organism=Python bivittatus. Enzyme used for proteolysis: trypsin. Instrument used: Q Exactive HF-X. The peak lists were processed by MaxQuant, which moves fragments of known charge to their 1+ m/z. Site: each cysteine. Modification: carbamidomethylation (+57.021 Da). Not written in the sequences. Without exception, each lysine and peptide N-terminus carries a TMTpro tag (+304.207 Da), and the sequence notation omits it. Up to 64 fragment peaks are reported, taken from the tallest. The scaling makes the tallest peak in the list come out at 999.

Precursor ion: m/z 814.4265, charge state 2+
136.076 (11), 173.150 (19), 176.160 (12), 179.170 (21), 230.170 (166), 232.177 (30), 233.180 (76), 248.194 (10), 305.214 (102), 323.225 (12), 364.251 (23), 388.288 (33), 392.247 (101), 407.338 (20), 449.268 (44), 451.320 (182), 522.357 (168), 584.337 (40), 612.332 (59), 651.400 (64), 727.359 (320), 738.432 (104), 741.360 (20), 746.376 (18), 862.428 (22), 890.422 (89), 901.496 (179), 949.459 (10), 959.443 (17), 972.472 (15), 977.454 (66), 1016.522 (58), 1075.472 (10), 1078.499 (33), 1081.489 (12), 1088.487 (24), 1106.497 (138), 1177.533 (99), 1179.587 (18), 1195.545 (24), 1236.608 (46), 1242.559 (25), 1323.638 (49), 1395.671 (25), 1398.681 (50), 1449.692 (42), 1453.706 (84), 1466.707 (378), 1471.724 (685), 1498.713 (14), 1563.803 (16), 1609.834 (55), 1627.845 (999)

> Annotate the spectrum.
451.320: y1
522.357: y2
651.400: y3
738.432: y4
901.496: y5
1016.522: y6
1179.587: y7
1236.608: y8
392.247: b1
449.268: b2
612.332: b3
727.359: b4
890.422: b5
977.454: b6
1106.497: b7
1177.533: b8
959.443: b6-H2O
1088.487: b7-H2O
364.251: a1
584.337: a3
862.428: a5
949.459: a6
1078.499: a7
1627.845: prec
136.076: Imm-Y
305.214: intact tag

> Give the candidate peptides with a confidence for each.
SGYDYSEAK, 99%

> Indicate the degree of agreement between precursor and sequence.
Theoretical m/z = 814.4266, thus error = -0.1 ppm.

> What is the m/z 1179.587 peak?
The signal at m/z 1179.587 corresponds to y7, namely the last 7 residues (YDYSEAK), charge 1+.

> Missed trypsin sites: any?
None were missed.

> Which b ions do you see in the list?
b1, b2, b3, b4, b5, b6, b7 and b8.